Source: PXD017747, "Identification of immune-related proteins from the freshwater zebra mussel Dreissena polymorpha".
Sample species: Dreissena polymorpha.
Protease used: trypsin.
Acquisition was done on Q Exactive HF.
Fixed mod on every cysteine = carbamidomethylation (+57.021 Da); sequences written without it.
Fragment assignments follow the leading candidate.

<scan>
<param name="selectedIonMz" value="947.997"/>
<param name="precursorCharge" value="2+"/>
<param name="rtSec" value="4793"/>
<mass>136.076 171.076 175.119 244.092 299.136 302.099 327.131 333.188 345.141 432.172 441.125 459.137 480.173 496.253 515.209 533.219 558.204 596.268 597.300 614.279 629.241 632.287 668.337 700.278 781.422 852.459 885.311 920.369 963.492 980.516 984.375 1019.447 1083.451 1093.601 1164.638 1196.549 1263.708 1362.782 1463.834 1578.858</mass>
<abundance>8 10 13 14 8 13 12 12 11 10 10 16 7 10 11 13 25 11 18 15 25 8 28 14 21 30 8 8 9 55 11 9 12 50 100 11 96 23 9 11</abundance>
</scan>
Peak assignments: b2-H2O at 171.076 | y1 at 175.119 | b3-H2O at 299.136 | b6-H2O at 614.279 | y6 at 668.337 | y7 at 781.422 | y8 at 852.459 | y9-NH3 at 963.492 | y9 at 980.516 | y10 at 1093.601 | y11 at 1164.638 | y12 at 1263.708 | y13 at 1362.782 | y14 at 1463.834 | y15 at 1578.858
Matches:
1) STQDTVVALQALSMFGAR - 0.90
Molecular formula: C81H135N23O27S
Matched intensity: 61%
Bond coverage: 11 of 17
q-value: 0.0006
Observed mass: 1893.979 Da
Specificity: one end was not made by the enzyme
Order not shown by the fragments: S1-Q3, S13-A17